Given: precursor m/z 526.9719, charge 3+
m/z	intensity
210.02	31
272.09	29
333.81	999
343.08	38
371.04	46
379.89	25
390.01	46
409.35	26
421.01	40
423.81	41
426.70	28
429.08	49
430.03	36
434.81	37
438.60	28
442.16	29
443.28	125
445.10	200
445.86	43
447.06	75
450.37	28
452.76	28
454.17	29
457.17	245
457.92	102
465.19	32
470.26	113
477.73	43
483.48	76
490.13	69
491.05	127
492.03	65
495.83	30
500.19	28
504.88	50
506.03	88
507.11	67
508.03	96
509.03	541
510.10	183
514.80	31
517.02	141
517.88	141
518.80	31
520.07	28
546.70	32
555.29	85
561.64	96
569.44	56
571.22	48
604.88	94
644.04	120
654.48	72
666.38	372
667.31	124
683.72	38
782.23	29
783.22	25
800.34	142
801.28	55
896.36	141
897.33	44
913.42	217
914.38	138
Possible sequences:
- VNMILDNLPVVVPR (high)
Bonds covered: 8 of 13 | Order not shown by the fragments: V1-I4, D6-N7, P13-R14
Marked peaks:
272.09	y2
333.81	y6^2+
457.17	b8^2+
470.26	y4
504.88	y9^2+
506.03	b9^2+
555.29	b10^2+
561.64	y10^2+
569.44	y5
571.22	b5
604.88	b11^2+
666.38	y6
667.31	y6 isotope
800.34	b7
801.28	b7 isotope
896.36	b8-NH3
897.33	b8-NH3 isotope
913.42	b8
914.38	b8 isotope

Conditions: Peptides were generated by digestion with trypsin. Fragmentation was carried out by CID. Fragments were measured at unit resolution, so match them within 0.5 m/z.